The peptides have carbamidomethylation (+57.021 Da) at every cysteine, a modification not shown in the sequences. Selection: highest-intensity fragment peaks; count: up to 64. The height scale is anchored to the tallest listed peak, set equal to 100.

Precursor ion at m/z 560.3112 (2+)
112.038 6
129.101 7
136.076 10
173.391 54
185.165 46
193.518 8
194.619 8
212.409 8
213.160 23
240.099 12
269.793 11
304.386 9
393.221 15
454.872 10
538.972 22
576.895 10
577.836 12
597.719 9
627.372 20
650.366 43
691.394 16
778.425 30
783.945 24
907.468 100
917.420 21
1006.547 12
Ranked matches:
1. LVEQGSLFAR 0.99
Modifications: none
Precursor mass error: -0.5 ppm
Matched intensity: 49%
Backbone bonds with an ion: 5 of 9
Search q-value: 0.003
From protein: D-glycero-alpha-D-manno-heptose 1-phosphate guanylyltransferase (hddC1, A0A0D8FY61)
Location: 201-210
Observed mass: 1118.608 Da
Termini: one end was not made by the enzyme
Residues the ladder does not order: G5-L7, F8-R10
Interpreted peaks: 185.165 -> a2, 213.160 -> b2, 393.221 -> y3, 650.366 -> y6, 778.425 -> y7, 907.468 -> y8, 1006.547 -> y9

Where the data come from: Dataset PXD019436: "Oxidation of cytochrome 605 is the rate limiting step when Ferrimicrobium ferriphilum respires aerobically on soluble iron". Source organism: Ferrimicrobium acidiphilum DSM 19497. Sample conditions: run type: fraction series; strain: DSM 19497; material: cells; fraction: basic reverse phase fraction 11. The peptides result from digestion with trypsin. Fragmentation was carried out by HCD, with Orbitrap Fusion as the instrument.